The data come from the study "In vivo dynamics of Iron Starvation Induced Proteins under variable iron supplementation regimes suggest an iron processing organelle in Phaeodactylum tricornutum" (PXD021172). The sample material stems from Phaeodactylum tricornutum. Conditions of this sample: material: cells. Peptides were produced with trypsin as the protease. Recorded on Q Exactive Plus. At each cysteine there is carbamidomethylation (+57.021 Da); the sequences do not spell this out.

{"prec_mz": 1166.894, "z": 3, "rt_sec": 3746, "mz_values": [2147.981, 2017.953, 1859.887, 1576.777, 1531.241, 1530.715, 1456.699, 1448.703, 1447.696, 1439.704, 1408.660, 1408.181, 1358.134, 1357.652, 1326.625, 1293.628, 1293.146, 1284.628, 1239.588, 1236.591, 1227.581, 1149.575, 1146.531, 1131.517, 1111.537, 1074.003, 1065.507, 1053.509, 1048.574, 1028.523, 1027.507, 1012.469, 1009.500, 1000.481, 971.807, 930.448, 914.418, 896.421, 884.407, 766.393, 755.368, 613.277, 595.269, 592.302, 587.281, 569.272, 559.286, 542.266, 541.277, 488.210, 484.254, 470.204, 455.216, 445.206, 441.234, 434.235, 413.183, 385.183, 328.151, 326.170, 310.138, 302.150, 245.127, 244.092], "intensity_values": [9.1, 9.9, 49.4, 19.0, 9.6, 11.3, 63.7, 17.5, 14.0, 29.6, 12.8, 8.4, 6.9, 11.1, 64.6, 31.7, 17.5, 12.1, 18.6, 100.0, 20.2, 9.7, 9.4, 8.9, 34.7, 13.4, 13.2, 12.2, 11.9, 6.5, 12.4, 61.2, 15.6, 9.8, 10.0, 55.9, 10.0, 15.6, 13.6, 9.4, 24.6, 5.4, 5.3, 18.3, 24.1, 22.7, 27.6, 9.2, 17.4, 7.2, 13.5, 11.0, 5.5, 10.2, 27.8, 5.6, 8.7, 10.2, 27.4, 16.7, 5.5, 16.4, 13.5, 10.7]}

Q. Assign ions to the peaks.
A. 434.235 is y4; 592.302 is y6; 755.368 is y7; 884.407 is y8; 1012.469 is y10; 1111.537 is y11; 1239.588 is y12; 1326.625 is y13; 1439.704 is y14; 1576.777 is y15; 1859.887 is y18; 930.448 is y18 2+; 2017.953 is y20; 1074.003 is y21 2+; 1131.517 is y22 2+; 1236.591 is y24 2+; 1357.652 is y26 2+; 1408.181 is y27 2+; 1456.699 is y28 2+; 587.281 is b6; 914.418 is b9; 1027.507 is b10; 1000.481 is y20-H2O 2+; 1227.581 is y24-H2O 2+; 1284.628 is y25-NH3 2+; 1447.696 is y28-H2O 2+; 569.272 is b6-H2O; 896.421 is b9-H2O; 559.286 is a6; 244.092 is internal GEG; 245.127 is internal PF; 302.150 is internal GPF; 310.138 is internal PTE-H2O; 326.170 is internal PLD; 328.151 is internal PTE; 441.234 is internal PTEL; 455.216 is internal PLDE

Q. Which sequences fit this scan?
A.
1) VGEGPFPTELPLDEGTPGEHLSQVGAEYGTTTGR (99%)

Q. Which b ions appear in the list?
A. b6, b9 and b10.

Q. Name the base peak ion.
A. What appears at m/z 1236.591 is y24 2+, namely the last 24 residues (PLDEGTPGEHLSQVGAEYGTTTGR), charge 2+.

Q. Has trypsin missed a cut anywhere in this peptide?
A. No missed sites.